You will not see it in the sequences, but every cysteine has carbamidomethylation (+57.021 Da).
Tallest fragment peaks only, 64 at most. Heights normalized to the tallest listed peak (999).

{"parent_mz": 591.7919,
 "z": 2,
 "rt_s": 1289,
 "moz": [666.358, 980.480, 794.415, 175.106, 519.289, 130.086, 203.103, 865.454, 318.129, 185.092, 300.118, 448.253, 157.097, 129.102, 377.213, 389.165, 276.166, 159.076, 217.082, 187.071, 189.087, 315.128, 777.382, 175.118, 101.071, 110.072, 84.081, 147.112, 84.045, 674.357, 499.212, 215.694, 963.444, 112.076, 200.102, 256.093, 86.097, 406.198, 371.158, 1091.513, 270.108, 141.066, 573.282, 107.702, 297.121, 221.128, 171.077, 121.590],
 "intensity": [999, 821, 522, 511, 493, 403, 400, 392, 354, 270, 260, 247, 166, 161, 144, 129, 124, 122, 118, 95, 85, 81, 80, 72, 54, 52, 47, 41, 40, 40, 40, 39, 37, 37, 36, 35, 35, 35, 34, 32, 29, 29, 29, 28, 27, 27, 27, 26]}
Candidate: TTDAQFAATTR
Certainty: almost certain, 99%
PTMs: none
Chemical formula: C49H79N15O19
Theoretical neutral mass: 1181.5677 Da
Share of listed intensity explained: 83%
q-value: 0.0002
Source protein: Peptidase (FRAAL0640, Q0RSY9)
Organism: Frankia alni
Measured neutral mass: 1181.569 Da
Annotation:
- 175.118: y1
- 276.166: y2
- 377.213: y3
- 448.253: y4
- 519.289: y5
- 666.358: y6
- 794.415: y7
- 865.454: y8
- 980.480: y9
- 203.103: b2
- 318.129: b3
- 389.165: b4
- 777.382: y7-NH3
- 963.444: y9-NH3
- 185.092: b2-H2O
- 300.118: b3-H2O
- 371.158: b4-H2O
- 499.212: b5-H2O
- 175.106: a2
- 159.076: int. DA-CO
- 187.071: int. DA
- 189.087: int. TD-CO
- 200.102: int. AQ
- 217.082: int. TD
- 315.128: int. DAQ
- 84.045: immonium Q-NH3
- 101.071: immonium Q

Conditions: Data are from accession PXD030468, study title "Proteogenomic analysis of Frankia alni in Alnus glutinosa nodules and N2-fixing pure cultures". Sample species: Frankia alni. Proteogenomic comparison of the nitrogen-fixing actinobacterium Frankia alni in symbiosis (Alnus glutinosa root nodules, 21 days after inoculation) with nitrogen-replete pure cultures grown on propionate and ammonium. Proteins were quantified by spectral counting to find those more or less abundant in nodules. Experimental condition: strain: ACN14a. Digest: trypsin. The spectra were recorded on Q Exactive HF.